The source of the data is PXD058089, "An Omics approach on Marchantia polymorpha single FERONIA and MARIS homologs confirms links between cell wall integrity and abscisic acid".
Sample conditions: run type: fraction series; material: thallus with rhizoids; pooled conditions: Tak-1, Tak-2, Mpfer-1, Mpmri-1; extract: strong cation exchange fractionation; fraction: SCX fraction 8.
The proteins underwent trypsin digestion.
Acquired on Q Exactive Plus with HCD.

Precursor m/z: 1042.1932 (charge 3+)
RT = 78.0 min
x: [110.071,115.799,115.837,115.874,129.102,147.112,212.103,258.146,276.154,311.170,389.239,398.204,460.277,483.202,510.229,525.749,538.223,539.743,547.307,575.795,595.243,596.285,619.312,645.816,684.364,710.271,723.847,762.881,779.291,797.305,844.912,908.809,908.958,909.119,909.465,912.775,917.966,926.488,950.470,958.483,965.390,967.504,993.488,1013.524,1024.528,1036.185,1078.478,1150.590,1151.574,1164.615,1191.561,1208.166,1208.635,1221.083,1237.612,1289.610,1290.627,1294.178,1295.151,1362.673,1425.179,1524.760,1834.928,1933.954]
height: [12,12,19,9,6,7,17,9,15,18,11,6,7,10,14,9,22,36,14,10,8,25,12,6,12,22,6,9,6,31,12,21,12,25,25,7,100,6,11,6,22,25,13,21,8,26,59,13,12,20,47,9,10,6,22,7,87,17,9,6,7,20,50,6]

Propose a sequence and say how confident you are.
AAEEHGDSPALIVPNVSSLSHSELHSAIEK
Estimated confidence: 0.99
Competing matches: nothing close

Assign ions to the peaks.
147.112 = y1, 276.154 = y2, 389.239 = y3, 460.277 = y4, 547.307 = y5, 684.364 = y6, 926.488 = y8, 1013.524 = y9, 1150.590 = y10, 575.795 = y10^2, 1237.612 = y11, 619.312 = y11^2, 1524.760 = y14, 762.881 = y14^2, 1834.928 = y17, 917.966 = y17^2, 967.504 = y18^2, 1164.615 = y22^2, 1294.178 = y25^2, 538.223 = b5, 595.243 = b6, 710.271 = b7, 797.305 = b8, 965.390 = b10, 483.202 = b10^2, 1078.478 = b11, 539.743 = b11^2, 1191.561 = b12, 596.285 = b12^2, 1290.627 = b13, 645.816 = b13^2, 1221.083 = b24^2, 1289.610 = b25^2, 129.102 = y1-H2O, 258.146 = y2-H2O, 909.465 = y8-NH3, 908.958 = y17-H2O^2, 958.483 = y18-H2O^2, 779.291 = b8-H2O, 510.229 = a5, 1036.185 = parent-H2O^3, 212.103 = internal-PN, 311.170 = internal-VPN, 398.204 = internal-PNVS, 110.071 = immonium H

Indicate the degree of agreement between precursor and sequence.
Against the calculated m/z of 1042.1897, the error is +3.4 ppm.

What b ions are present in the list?
b5, b6, b7, b8, b10, b11, b12, b13, b24 and b25.